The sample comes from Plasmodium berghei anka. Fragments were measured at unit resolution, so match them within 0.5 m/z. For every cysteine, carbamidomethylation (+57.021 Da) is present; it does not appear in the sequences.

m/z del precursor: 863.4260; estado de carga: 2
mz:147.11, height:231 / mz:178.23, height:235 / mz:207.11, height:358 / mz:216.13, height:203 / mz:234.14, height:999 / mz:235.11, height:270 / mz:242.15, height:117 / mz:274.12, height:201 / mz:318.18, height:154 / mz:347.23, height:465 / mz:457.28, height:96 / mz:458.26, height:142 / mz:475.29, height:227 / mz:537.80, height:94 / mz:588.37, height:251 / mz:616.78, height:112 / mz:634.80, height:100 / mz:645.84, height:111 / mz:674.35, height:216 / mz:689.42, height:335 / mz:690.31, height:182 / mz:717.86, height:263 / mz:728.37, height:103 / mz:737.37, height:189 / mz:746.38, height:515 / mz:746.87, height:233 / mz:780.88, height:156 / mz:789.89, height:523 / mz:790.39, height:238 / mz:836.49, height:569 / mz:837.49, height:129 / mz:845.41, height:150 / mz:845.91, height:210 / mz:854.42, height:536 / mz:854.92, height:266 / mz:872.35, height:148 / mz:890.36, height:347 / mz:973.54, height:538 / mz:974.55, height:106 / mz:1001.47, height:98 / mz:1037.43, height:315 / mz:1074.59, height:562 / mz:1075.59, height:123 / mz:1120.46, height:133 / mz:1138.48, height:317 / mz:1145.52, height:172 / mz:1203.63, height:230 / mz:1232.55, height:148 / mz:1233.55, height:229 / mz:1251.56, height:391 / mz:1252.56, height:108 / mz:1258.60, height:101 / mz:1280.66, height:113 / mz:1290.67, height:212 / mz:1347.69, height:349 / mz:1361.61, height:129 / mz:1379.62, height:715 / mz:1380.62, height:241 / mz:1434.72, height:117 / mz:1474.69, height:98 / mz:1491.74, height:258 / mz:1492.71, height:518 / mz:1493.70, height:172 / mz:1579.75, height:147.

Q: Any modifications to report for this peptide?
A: Affirmative: phosphorylation on Y9.

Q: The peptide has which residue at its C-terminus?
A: K, that is, lysine.

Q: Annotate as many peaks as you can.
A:
147.11,y1+ +K
347.23,y3+ +IS
689.42,y5+ +Y(+79.97)V
458.26,y7++ +LI
789.89,y12++
1037.43,b8+
1280.66,b9+ +Y(+79.97)
1379.62,b10+ +V
1492.71,b11+ +I
1579.75,b12+ +S
216.13,y2-H2O+
780.88,y12-H2O++
1361.61,b10-H2O+
1474.69,b11-H2O+
234.14,y2+ or a2+
854.42,prec-H2O++
690.31,y5+ isotope
1380.62,b10+ isotope
1493.70,b11+ isotope

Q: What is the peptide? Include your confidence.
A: FNEFICLIY(+79.97)VISK (confident)

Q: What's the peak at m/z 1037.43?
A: The peak at m/z 1037.43 belongs to b8+, i.e. the first 8 residues (FNEFICLI), charge 1+.

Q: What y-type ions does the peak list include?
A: y1, y3, y5, y7 and y12.

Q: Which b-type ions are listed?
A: b8, b9, b10, b11 and b12.